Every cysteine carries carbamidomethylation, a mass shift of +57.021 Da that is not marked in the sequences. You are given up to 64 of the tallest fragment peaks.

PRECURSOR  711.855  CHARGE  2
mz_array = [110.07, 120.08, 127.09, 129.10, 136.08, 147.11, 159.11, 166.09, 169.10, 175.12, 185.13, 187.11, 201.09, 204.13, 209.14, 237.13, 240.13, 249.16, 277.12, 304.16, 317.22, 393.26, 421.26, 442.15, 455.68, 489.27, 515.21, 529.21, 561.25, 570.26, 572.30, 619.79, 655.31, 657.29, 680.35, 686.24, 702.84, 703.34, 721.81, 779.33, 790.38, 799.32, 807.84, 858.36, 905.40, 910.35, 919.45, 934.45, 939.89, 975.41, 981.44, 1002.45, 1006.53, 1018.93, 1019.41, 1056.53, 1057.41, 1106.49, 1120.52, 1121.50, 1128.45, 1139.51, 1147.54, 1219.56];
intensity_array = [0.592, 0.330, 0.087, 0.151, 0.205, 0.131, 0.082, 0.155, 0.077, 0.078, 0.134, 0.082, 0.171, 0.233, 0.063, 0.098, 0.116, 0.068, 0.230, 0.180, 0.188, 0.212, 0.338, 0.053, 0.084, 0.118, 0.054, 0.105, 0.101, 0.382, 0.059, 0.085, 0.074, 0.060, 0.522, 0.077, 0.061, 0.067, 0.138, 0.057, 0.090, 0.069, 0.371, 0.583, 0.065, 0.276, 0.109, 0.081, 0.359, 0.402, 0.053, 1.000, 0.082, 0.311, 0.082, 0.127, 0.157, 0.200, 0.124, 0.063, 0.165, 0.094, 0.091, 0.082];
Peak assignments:
110.07,immonium H
129.10,y1-H2O
147.11,y1
185.13,b2
187.11,y2-NH3
204.13,y2
317.22,y3
393.26,a4
421.26,b4
489.27,y5
561.25,y10-H2O++
570.26,y10++
619.79,y11++
655.31,y12++
686.24,internal PDWN[Deamidated]GD
702.84,p-H2O++
703.34,p-NH3++
790.38,y7
905.40,y8
934.45,b8
1002.45,y9
1106.49,b10
1121.50,y10-H2O
1139.51,y10
First choice: IAVHPDWN[Deamidated]GDLGK
Assignment confidence: confident, 98%
Monoisotopic mass: 1421.6939 Da
Share of listed intensity explained: 41%
Cleavages seen: 10 of 12
Measured neutral mass: 1421.695 Da

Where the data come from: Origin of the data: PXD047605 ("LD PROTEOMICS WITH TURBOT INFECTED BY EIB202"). The origin of the sample is Scophthalmus maximus. Cleavage enzyme: trypsin. Fragmentation: HCD; instrument: Q Exactive HF.